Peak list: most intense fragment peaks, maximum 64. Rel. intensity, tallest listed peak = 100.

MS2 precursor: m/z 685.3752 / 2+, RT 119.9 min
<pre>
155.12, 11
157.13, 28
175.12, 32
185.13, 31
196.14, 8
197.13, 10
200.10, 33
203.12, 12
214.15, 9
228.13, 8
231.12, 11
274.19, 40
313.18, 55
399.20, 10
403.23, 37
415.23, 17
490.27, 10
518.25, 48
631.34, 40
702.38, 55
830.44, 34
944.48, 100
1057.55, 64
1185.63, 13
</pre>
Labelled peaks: 944.48 y(8); 1057.55 y(9); 313.18 b(3); 702.38 y(6); 518.25 y(4); 274.19 y(2); 631.34 y(5); 403.23 y(3); 830.44 y(7); 200.10 int AQ; 175.12 y(1); 185.13 b(2); 157.13 a(2); 228.13 int LN
ID: IAQLNQAIDEVR
Confidence: 0.99
Formula: C58H100N18O20
Theoretical neutral mass: 1368.7361 Da
Precursor mass error: -0.2 ppm
Explained intensity: 85%

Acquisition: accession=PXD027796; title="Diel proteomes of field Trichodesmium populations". Sample details: organism: Trichodesmium; material: colonies of mixed morphology; setting: open ocean surface, subtropical Atlantic; extract: SDS protein extract, tryptic digest. The digesting enzyme was trypsin. Acquisition instrument: Q Exactive HF.